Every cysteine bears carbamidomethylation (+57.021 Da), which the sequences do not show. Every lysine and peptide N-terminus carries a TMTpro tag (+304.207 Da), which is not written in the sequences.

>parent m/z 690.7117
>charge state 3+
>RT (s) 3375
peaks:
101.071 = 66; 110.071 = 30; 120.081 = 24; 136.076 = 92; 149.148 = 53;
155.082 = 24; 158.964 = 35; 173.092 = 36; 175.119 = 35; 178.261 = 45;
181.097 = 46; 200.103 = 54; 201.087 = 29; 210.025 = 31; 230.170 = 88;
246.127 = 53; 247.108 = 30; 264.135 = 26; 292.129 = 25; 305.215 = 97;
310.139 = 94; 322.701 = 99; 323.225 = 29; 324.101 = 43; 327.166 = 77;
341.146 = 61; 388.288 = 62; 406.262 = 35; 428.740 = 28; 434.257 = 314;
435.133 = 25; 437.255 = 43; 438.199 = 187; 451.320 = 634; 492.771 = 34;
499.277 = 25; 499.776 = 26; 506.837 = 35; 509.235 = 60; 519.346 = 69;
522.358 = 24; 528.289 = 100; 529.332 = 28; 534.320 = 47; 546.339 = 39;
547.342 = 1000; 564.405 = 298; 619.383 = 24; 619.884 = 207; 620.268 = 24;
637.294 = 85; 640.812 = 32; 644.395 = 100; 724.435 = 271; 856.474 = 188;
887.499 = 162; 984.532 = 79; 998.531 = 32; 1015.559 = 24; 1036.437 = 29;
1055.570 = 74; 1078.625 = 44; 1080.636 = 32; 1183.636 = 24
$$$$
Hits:
  ELPPDQAQYCIK (99%)
Theoretical neutral mass: 2069.1113 Da | Error: +1.0 ppm | Intensity explained: 72% | Bond coverage: 10 of 11 | Species: Mus musculus | Observed mass: 2069.113 Da | Residues the ladder does not order: P4-D5
Peak labels: 547.342 is b2, 451.320 is y1, 434.257 is b1, 564.405 is y2, 724.435 is y3, 856.474 is b5, 438.199 is internal PPDQ, 887.499 is y4, 644.395 is b3, 305.215 is intact tag, 310.139 is internal PPD, 136.076 is imm Y, 637.294 is internal PPDQAQ, 984.532 is b6, 1055.570 is b7, 519.346 is a2, 101.071 is imm Q, 341.146 is internal PDQ, 509.235 is internal PPDQA, 200.103 is internal QA, 324.101 is internal YC, 406.262 is a1, 998.531 is y5-NH3, 529.332 is b2-H2O, 264.135 is internal QY-CO, 292.129 is internal QY, 1015.559 is y5, 1183.636 is b8

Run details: Species sampled: Mus musculus. Conditions of this sample: material: heart. The proteins underwent trypsin digestion. Fragment spectra were generated by HCD and measured on Orbitrap Fusion Lumos.